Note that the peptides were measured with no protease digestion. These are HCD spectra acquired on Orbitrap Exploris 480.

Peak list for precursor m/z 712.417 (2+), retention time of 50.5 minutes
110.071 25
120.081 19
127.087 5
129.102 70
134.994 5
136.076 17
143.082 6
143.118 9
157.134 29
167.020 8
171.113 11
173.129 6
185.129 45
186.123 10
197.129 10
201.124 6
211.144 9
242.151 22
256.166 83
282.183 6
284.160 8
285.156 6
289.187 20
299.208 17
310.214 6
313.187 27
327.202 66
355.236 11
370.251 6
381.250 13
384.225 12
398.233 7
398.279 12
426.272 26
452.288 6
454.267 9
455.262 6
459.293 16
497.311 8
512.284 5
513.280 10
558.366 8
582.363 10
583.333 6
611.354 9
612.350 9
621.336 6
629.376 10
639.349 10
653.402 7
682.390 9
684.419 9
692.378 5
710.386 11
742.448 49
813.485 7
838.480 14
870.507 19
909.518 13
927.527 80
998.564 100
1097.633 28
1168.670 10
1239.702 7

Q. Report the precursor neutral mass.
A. Neutral mass: 1422.819 Da; formula: (m/z − 1.00728) × 2.

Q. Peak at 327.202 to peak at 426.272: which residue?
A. Peak-to-peak difference 99.070; matches valine (V), residue mass 99.068.

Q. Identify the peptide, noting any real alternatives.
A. ALAAVAGGAPSVGIKAA, probability 99%

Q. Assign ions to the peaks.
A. 143.082 (y2-18); 143.118 (int(AV-28)); 157.134 (a2); 171.113 (int(AV)); 185.129 (b2); 242.151 (int(AAV)); 256.166 (b3); 284.160 (int(PSV)); 285.156 (int(VAGG)); 289.187 (y3); 299.208 (a4); 313.187 (int(AAVA)); 327.202 (b4); 355.236 (int(LAAV)); 398.279 (a5); 426.272 (b5); 454.267 (int(PSVGI)); 455.262 (y11-18^2); 459.293 (y5); 497.311 (b6); 558.366 (y6); 582.363 (int(PSVGIK)); 611.354 (b8); 682.390 (b9); 742.448 (y8); 813.485 (y9); 870.507 (y10); 909.518 (y11-18); 927.527 (y11); 998.564 (y12); 1097.633 (y13); 1168.670 (y14); 1239.702 (y15)

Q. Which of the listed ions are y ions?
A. y3, y5, y6, y8, y9, y10, y11, y12, y13, y14 and y15.